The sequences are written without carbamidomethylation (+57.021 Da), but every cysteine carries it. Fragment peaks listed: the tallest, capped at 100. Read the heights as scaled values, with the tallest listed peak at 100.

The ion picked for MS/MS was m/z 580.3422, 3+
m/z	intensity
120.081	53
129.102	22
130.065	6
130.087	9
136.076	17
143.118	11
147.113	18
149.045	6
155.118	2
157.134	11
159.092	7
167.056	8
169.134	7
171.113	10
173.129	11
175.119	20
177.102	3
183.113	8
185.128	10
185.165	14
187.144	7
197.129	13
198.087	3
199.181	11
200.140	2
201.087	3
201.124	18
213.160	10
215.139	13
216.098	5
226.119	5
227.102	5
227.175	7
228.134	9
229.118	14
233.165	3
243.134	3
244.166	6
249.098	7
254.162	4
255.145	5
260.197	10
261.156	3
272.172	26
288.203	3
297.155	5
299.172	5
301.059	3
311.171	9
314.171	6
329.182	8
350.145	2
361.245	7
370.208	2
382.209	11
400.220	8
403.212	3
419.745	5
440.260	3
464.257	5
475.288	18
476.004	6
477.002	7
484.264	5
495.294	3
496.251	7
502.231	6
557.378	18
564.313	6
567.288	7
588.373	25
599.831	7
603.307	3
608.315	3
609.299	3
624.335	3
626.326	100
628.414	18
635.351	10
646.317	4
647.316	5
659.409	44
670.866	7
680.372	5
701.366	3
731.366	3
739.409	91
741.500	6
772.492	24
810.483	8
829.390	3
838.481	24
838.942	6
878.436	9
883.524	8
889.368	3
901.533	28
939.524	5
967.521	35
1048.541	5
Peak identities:
m/z 147.11: y1 +K
m/z 260.20: y2 +I
m/z 361.25: y3 +T
m/z 475.29: y4 +N
m/z 588.37: y5 +L
m/z 659.41: y6 +A
m/z 772.49: y7 +L
m/z 901.53: y8 +E
m/z 254.16: b2 +RP
m/z 440.26: b4 +VS
m/z 626.33: b6 +AD
m/z 739.41: b7 +L
m/z 370.21: b7²⁺
m/z 838.48: b8 +V
m/z 419.75: b8²⁺
m/z 967.52: b9 +E
m/z 484.26: b9²⁺
m/z 129.10: y1-H2O
m/z 130.09: y1-NH3
m/z 883.52: y8-H2O
m/z 608.32: b6-H2O
m/z 609.30: b6-NH3
m/z 810.48: a8
m/z 939.52: a9
m/z 157.13: internal LA-CO
m/z 169.13: internal PV-CO
m/z 185.13: internal LA
m/z 185.17: internal LV-CO
m/z 187.14: internal TI-CO
m/z 197.13: internal PV
m/z 198.09: internal NT-H2O
m/z 200.14: internal LN-CO
m/z 201.12: internal DL-CO
m/z 213.16: internal LV
m/z 215.14: internal TI
m/z 216.10: internal NT
m/z 228.13: internal LN
m/z 229.12: internal DL
m/z 243.13: internal EL
m/z 299.17: internal ALN
m/z 311.17: internal LNT-H2O
m/z 314.17: internal ELA
m/z 329.18: internal LNT
m/z 400.22: internal ALNT
Peptide: RPVSADLVELALNTIK - 99%
Precursor error: +3.4 ppm | Bond coverage: 12 of 15 | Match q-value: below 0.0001 | Neutral mass: 1738.005 Da | Residues whose order the peaks leave open: R1-P2, V3-S4, A5-D6

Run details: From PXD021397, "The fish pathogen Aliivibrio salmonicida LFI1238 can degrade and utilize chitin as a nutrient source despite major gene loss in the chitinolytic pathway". Source species: Aliivibrio salmonicida LFI1238. Experimental condition: strain: LFI1238; medium: minimal medium with 1% beta-chitin as sole carbon source; time: mid-exponential phase. Proteins were digested with trypsin. The peptide ions were fragmented by HCD; the mass spectrometer was Q Exactive.